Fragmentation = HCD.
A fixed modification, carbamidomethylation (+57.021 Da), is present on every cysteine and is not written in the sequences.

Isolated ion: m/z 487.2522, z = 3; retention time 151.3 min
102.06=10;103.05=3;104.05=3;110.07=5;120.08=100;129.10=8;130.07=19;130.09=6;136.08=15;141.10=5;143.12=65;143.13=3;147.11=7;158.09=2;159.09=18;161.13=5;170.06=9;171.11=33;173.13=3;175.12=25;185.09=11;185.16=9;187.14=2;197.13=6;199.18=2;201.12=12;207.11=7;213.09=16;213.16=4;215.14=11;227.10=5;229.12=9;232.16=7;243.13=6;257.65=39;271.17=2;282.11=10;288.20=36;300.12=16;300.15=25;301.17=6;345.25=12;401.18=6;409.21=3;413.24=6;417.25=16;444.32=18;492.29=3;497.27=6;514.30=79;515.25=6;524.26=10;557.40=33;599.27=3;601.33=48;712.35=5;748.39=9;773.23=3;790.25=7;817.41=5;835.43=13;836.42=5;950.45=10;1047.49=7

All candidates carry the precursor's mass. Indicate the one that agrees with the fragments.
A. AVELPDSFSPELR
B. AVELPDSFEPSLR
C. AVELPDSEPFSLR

Selected: A, AVELPDSFSPELR.

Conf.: 99%
Marked peaks:
imm. F 120.08
y(4) 514.30
a(2) 143.12
y(5) 601.33
y(4)^2 257.65
y(2) 288.20
b(2) 171.11
b(3) 300.15
y(1) 175.12
PD internal 213.09
PDS internal 300.12
y(3) 417.25
y(7) 835.43
VE-28 internal 201.12
EL-28 internal 215.14
SP internal 185.09
imm. E 102.06
y(8) 950.45
y(9)^2 524.26
PDS-18 internal 282.11
VE internal 229.12
y(6) 748.39
y(9) 1047.49
b(4) 413.24
y(4)-17 497.27
y(5)^2 301.17
EL internal 243.13
y(9)-18^2 515.25
b(7) 712.35
PE internal 227.10
y(7)-18 817.41
y(7)-18^2 409.21
y(2)-17 271.17
y(1)-17 158.09